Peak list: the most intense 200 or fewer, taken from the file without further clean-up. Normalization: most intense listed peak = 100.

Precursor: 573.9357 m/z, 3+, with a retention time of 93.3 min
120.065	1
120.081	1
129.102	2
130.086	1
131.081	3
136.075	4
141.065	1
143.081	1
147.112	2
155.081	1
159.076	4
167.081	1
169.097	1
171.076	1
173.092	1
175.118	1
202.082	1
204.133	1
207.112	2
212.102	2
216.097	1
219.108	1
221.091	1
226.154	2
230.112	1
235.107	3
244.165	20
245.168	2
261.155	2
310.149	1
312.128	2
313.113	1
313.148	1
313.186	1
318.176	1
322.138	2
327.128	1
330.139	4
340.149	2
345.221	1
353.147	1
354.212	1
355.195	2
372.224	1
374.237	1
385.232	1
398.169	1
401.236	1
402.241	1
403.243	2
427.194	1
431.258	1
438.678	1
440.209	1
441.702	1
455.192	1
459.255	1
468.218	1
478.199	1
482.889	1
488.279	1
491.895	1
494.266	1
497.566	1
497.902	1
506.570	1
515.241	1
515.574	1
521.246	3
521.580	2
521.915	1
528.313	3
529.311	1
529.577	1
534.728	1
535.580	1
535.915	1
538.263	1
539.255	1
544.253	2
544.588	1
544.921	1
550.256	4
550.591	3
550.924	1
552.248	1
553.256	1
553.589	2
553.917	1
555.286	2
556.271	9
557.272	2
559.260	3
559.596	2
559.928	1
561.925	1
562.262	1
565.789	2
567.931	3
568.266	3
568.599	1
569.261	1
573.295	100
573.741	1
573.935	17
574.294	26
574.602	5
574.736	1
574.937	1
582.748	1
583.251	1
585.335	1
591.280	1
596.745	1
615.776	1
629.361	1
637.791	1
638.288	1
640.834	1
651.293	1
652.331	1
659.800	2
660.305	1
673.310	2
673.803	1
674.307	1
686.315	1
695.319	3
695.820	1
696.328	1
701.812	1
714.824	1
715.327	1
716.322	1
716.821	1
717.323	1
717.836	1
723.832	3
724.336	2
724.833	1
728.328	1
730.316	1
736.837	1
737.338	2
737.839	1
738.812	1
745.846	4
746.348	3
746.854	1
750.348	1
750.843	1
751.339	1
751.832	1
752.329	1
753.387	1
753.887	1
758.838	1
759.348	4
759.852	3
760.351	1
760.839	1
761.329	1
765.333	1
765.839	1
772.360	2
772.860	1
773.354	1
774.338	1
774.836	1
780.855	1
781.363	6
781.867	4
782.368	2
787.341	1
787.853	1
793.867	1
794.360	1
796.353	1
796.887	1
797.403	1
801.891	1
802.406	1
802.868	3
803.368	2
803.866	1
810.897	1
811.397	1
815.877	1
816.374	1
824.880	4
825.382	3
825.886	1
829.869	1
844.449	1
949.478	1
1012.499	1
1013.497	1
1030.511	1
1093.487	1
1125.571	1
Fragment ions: 129.102 y1-18, 130.086 y1-17, 131.081 y3(2+), 141.065 b2-18, 147.112 y1, 159.076 b2, 204.133 y2, 212.102 b3-18, 230.112 b3, 261.155 y3, 310.149 internal-TAH, 313.148 b4-18, 374.237 y4, 431.258 y5, 438.678 b9(2+), 497.566 y15(3+), 497.902 y15(3+) 13C, 521.246 b6-18, 528.313 y6, 529.311 y6 13C, 534.728 y11(2+), 539.255 b6, 550.256 y17(3+), 550.591 y17(3+) 13C, 550.924 y17(3+) 13C2, 567.931 prec-18(3+), 568.266 prec-18(3+) 13C, 568.599 prec-18(3+) 13C2, 573.935 prec(3+), 591.280 y12(2+), 596.745 b12(2+), 629.361 y7, 651.293 y13-17(2+), 652.331 b7, 659.800 y13(2+), 660.305 y13(2+) 13C, 686.315 y14-18(2+), 695.319 y14(2+), 695.820 y14(2+) 13C, 696.328 y14(2+) 13C2, 730.316 b15(2+), 736.837 y15-18(2+), 737.338 y15-17(2+), 737.839 y15-17(2+) 13C, 745.846 y15(2+), 746.348 y15(2+) 13C, 746.854 y15(2+) 13C2, 758.838 b16(2+), 772.360 y16-18(2+), 772.860 y16-18(2+) 13C, 781.363 y16(2+), 781.867 y16(2+) 13C, 782.368 y16(2+) 13C2, 787.341 b17(2+), 815.877 y17-18(2+), 816.374 y17-18(2+) 13C, 824.880 y17(2+), 825.382 y17(2+) 13C, 825.886 y17(2+) 13C2, 844.449 y9
Possible identities: {"ASATAHIGETNTPGLGGK + a calcium ion in place of two protons (+37.947 Da) (site open)": "90%"}
Precursor neutral mass: 1718.785 Da

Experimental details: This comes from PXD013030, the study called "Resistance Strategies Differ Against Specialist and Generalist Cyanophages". Sample conditions: organism: Synechococcus; treatment: cyanophage infection. Enzyme used for proteolysis: trypsin. Measured on Q Exactive (HCD).